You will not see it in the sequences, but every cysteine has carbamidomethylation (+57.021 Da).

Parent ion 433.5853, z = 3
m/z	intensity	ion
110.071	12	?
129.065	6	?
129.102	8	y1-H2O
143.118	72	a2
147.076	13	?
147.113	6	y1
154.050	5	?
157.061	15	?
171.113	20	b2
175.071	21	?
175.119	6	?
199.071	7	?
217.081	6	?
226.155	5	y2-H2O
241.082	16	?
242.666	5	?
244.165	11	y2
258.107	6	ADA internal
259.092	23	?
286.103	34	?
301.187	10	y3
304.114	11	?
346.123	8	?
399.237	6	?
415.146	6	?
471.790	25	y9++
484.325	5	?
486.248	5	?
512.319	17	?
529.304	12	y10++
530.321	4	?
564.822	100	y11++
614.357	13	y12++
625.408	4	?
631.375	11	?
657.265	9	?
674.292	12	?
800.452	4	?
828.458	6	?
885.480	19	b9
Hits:
#1 AVADAIRTSLGPK 99%
PTMs: none | Elemental formula: C56H99N17O18 | Error: -1.0 ppm | Explained intensity: 52% | Bond coverage: 8 of 12 | Residues the ladder does not order: A5-S9

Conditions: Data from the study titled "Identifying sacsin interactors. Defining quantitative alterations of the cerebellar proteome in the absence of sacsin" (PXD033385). The study covers Homo sapiens and Mus musculus. Conditions of this sample: strain: C57BL/6; material: cerebellum; genotype: wild type; extract: whole tissue lysate (8 M urea); method: Orbitrap Exploris 480. Digestion was done with trypsin. Fragmentation technique: HCD.